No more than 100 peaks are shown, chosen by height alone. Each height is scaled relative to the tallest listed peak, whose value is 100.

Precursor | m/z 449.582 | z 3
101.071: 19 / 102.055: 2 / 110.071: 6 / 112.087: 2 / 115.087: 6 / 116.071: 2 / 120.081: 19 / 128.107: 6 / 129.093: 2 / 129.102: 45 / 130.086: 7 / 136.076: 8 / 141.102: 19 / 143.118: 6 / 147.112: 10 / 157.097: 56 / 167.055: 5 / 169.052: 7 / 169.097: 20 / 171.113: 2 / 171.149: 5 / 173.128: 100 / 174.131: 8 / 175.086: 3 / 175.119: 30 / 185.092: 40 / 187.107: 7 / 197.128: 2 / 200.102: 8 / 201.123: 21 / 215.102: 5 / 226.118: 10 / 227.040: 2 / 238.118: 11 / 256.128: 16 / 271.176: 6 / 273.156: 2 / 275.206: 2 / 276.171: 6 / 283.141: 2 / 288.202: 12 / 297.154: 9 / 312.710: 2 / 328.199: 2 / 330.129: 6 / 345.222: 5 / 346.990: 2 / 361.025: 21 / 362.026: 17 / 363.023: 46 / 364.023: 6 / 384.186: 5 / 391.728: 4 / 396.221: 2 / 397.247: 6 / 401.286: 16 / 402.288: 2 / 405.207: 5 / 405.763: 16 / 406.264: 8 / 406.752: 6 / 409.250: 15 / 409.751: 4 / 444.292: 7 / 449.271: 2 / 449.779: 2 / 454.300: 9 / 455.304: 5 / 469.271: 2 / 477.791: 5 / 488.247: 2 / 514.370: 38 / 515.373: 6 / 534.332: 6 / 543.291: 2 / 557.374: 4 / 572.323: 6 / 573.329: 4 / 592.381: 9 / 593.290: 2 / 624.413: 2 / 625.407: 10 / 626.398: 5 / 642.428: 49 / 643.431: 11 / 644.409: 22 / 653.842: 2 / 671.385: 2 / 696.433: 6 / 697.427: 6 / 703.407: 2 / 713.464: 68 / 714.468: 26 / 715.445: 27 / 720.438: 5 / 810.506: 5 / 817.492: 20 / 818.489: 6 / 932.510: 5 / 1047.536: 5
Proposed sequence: TVVDDPQGLFKK - 0.99
Modified residues: none | Chemical formula: C61H99N15O19 | Matched intensity: 28%
Peak annotations: 147.112 y1 | 275.206 y2 | 592.381 y5 | 720.438 y6 | 817.492 y7 | 409.250 y7++ | 932.510 y8 | 1047.536 y9 | 201.123 b2 | 129.102 y1-H2O | 130.086 y1-NH3 | 703.407 y6-NH3 | 173.128 a2 | 283.141 int. PQG | 330.129 int. VDD | 396.221 int. PQGL | 543.291 int. PQGLF | 671.385 int. PQGLFK | 101.071 immonium Q | 120.081 immonium F | 174.131 a2 13C | 409.751 y7++ 13C | 818.489 y7 13C
Probably co-isolated: SPAQILLR, 2+, precursor 449.28. Ions: 175.119 y1 | 185.092 b2 | 256.128 b3 | 288.202 y2 | 384.186 b4 | 401.286 y3 | 514.370 y4 | 642.428 y5 | 713.464 y6

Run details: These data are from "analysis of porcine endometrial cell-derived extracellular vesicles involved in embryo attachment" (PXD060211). The sample analysed here came from Sus scrofa domesticus. The study asks how hormone treatment of primary porcine endometrial cells changes the protein cargo of their secreted extracellular vesicles and their effect on embryo attachment. Vesicles from untreated cells and from cells treated with diestrus-like estradiol plus progesterone were compared by proteomics, with three biological replicates per group. Sample conditions: strain: primary endometrial cells; material: extracellular vesicles from cell culture medium; medium: DMEM without fetal bovine serum. Cleaved with trypsin. MS/MS acquired on Q Exactive.